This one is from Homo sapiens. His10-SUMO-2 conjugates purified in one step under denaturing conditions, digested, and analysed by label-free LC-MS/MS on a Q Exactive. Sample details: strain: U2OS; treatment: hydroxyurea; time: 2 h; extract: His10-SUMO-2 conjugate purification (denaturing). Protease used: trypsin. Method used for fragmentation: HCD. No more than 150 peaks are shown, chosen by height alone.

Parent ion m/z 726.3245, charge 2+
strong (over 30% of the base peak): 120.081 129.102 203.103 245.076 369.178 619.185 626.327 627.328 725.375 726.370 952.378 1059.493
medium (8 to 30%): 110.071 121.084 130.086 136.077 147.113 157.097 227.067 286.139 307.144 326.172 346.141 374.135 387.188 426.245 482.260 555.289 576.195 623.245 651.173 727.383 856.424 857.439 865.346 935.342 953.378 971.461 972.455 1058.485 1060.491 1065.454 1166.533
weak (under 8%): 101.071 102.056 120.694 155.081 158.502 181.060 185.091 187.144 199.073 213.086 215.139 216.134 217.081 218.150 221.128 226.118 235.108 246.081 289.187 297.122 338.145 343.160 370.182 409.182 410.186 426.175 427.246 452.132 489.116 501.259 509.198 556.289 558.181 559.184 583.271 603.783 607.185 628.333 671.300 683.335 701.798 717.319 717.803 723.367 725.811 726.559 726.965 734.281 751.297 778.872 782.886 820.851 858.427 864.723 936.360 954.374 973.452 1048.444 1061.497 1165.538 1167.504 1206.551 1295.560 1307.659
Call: (carb)-LETLSNQNSDC(cam)K (99%)
Mods: carbamylation on the N-terminus and carbamidomethylation on C11; Monoisotopic mass: 1450.6358 Da; Bonds covered: 10 of 11; Source protein: ERC protein 2 (ERC2, O15083); Position in protein: 457-468; Protein's organism: Homo sapiens; Measured neutral mass: 1450.634 Da; Order taken from the database: S9-D10
Ion assignments:
mz,ion
952.378,y8
129.102,a1
369.178,b3-H2O
953.378,y8 iso1
157.097,b1
147.113,y1
387.188,b3
286.139,b2
307.144,y2
1065.454,y9
130.086,y1-NH3
623.245,y5
865.346,y7
482.260,b4-H2O
935.342,y8-NH3
102.056,Imm-E
509.198,y4
1048.444,y9-NH3
751.297,y6
683.335,b6-H2O
717.803,p-NH3^2+
370.182,b3-H2O iso1
717.319,p-H2O^2+
1295.560,y11
954.374,y8 iso2
734.281,y6-NH3
101.071,Imm-Q